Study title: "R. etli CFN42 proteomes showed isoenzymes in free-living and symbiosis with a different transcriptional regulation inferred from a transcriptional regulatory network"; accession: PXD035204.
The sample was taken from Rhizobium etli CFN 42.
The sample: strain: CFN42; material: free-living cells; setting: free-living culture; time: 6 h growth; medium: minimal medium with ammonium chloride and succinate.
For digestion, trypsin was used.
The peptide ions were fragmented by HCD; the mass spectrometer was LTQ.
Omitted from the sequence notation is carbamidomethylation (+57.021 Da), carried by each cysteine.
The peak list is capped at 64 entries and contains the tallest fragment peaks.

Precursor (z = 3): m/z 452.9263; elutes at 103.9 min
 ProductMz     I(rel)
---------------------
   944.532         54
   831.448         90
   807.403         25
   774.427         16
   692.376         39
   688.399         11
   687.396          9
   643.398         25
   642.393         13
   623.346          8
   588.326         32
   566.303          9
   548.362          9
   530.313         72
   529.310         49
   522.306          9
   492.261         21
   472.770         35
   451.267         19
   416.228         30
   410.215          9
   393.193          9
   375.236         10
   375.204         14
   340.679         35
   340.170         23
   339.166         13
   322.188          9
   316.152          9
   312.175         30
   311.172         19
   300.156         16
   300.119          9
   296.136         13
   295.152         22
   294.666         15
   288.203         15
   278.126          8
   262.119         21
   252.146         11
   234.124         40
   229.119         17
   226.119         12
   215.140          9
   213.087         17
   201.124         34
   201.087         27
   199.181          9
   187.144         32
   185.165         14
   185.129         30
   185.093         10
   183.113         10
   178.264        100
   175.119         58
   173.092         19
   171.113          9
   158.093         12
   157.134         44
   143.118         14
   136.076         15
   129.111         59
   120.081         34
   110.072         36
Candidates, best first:
#1 LAEVLGSVHYLR | 0.99
Modified residues: none
Intensity explained: 35%
Cleavages seen: 10 of 11
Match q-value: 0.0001
Source protein: Hypothetical conserved protein (RHE_CH01406, Q2KAC7)
Protein positions: 48-59
Precursor neutral mass: 1355.757 Da
Peak labels:
| m/z | ion |
|---|---|
| 110.072 | H immonium |
| 136.076 | Y immonium |
| 157.134 | a(2) |
| 158.093 | y(1)-17 |
| 175.119 | y(1) |
| 185.129 | b(2) |
| 288.203 | y(2) |
| 294.666 | y(4)^2 |
| 300.156 | int. AEV |
| 416.228 | y(7)^2 |
| 451.267 | y(3) |
| 472.770 | y(8)^2 |
| 522.306 | y(9)^2 |
| 588.326 | y(4) |
| 687.396 | y(5) |
| 774.427 | y(6) |
| 831.448 | y(7) |
| 944.532 | y(8) |